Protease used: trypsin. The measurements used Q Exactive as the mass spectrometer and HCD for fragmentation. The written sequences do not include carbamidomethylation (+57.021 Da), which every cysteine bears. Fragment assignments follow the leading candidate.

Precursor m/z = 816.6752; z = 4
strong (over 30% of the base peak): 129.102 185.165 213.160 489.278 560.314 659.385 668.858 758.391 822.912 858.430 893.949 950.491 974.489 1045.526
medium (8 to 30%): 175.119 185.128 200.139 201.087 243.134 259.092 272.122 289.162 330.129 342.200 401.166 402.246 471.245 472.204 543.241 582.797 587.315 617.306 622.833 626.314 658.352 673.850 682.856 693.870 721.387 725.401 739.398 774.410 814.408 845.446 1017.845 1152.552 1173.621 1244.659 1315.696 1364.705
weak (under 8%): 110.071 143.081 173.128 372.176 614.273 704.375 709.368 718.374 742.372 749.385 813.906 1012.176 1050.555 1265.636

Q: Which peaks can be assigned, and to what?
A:
175.12,y1 +R
289.16,y2 +N
402.25,y3 +L
489.28,y4 +S
560.31,y5 +A
659.39,y6 +V
774.41,y7 +D
845.45,y8 +A
974.49,y9 +E
1045.53,y10 +A
1173.62,y11 +K
587.32,y11 2+
1244.66,y12 +A
622.83,y12 2+
1315.70,y13 +A
658.35,y13 2+
693.87,y14 2+ +A
758.39,y15 2+ +E
822.91,y16 2+ +E
858.43,y17 2+ +A
893.95,y18 2+ +A
950.49,y19 2+ +L
1050.56,y21 2+ +SL
1017.85,y29 3+
213.16,b2 +VL
342.20,b3 +E
471.25,b4 +E
721.39,b6 +LH
582.80,b10 2+
626.31,b11 2+ +S
1364.71,b12 +L
682.86,b12 2+
739.40,b13 2+ +L
749.39,y15-H2O 2+
813.91,y16-H2O 2+
617.31,b11-H2O 2+
673.85,b12-H2O 2+
185.17,a2
143.08,internal AA
185.13,internal LA
200.14,internal KA
201.09,internal AE
243.13,internal LE
259.09,internal EE
272.12,internal AAE
330.13,internal AEE
372.18,internal LEE
401.17,internal AAEE
110.07,imm. H
814.41,y16-H2O 2+ 13C

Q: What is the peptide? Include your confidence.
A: VLEELHKAEDSLLAAEEAAAKAEADVASLNR, 99%

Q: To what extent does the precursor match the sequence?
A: The expected m/z is 816.6743, making the error +1.1 ppm.

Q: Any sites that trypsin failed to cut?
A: 2 missed, following K7 and K21.

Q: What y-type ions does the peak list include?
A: y1, y2, y3, y4, y5, y6, y7, y8, y9, y10, y11, y12, y13, y14, y15, y16, y17, y18, y19, y21 and y29.